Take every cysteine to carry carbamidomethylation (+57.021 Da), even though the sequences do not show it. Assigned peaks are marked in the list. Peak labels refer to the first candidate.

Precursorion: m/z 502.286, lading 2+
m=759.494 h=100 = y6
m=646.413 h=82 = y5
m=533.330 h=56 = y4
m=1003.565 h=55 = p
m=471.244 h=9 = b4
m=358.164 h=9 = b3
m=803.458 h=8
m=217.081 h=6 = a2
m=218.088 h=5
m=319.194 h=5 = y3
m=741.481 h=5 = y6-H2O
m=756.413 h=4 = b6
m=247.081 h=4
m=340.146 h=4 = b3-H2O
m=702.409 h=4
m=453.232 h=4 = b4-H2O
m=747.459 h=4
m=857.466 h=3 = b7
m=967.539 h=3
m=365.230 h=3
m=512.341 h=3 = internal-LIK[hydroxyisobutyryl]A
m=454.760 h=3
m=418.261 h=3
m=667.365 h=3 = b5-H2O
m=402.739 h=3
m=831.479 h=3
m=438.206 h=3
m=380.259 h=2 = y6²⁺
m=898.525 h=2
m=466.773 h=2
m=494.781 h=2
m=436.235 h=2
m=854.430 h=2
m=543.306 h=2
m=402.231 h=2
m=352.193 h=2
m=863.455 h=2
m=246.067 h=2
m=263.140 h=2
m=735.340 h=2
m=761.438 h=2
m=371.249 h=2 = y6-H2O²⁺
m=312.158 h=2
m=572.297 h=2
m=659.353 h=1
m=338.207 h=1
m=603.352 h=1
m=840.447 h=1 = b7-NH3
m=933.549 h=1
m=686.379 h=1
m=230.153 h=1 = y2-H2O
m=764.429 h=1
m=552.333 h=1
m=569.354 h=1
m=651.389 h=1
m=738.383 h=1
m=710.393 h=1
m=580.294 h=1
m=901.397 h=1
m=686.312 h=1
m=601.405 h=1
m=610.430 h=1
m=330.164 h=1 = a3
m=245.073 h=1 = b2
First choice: DELIK[hydroxyisobutyryl]ATK
Confidence in the match: very likely, 90%
Explained intensity: 79% | From protein: 3-alpha-hydroxysteroid dehydrogenase type 1 (Akr1c14, Q91WT7) | Location: 32-39 | Organism: Mus musculus | Precursor neutral mass: 1002.557 Da | Residues the ladder does not order: D1-E2

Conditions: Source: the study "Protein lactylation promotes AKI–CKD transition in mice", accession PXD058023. The biological source of the sample is Mus musculus. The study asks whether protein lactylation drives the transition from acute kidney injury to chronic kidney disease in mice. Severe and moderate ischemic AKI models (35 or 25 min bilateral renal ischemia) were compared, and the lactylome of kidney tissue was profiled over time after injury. Experimental condition: material: kidney. Digest: trypsin. Data were collected on timsTOF Pro. Fragment peaks have been charge-reduced to 1+ wherever their charge could be determined.